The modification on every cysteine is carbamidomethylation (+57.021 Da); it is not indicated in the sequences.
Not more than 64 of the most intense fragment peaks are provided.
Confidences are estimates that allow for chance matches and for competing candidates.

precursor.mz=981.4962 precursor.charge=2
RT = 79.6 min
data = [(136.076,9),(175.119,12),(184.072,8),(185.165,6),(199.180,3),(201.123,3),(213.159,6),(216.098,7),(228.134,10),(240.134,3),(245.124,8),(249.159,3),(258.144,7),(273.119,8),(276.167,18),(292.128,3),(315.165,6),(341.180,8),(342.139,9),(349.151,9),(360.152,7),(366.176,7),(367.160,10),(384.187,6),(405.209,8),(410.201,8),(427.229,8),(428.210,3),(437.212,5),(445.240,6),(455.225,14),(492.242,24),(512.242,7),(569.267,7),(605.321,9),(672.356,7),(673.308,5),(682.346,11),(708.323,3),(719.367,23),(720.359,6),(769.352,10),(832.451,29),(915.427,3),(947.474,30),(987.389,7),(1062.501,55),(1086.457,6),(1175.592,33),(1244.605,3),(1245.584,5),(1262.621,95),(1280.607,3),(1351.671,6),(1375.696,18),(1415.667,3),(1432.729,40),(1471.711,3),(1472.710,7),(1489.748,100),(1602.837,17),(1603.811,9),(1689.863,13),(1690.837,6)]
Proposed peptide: GSGASLGGLSIDDINLSETR 0.99
Modifications: none
Elemental formula: C80H136N24O33
Monoisotopic mass: 1960.9702 Da
Cleavages seen: 16 of 19
Observed mass: 1960.978 Da
Annotation: 175.12 (y1), 184.07 (b3-18), 201.12 (int. SL), 216.10 (int. SGA), 228.13 (int. IN), 240.13 (int. SLG-18), 245.12 (a4), 258.14 (int. SLG), 273.12 (b4), 276.17 (y2), 315.17 (int. NLS), 342.14 (b5-18), 360.15 (b5), 405.21 (y3), 455.23 (b6-18), 492.24 (y4), 512.24 (b7-18), 569.27 (b8-18), 605.32 (y5), 682.35 (b9-18), 719.37 (y6), 832.45 (y7), 947.47 (y8), 1062.50 (y9), 1175.59 (y10), 1244.61 (y11-18), 1245.58 (y11-17), 1262.62 (y11), 1375.70 (y12), 1432.73 (y13), 1472.71 (y14-17), 1489.75 (y14), 1602.84 (y15), 1689.86 (y16)

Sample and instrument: Experimental condition: organism: human gut metagenome; material: feces; clinical group: healthy; extract: protein fraction from sequential DNA/RNA/protein extraction, in-gel tryptic digest. The peptides come from proteins digested with trypsin. The peptides were measured on Q Exactive HF.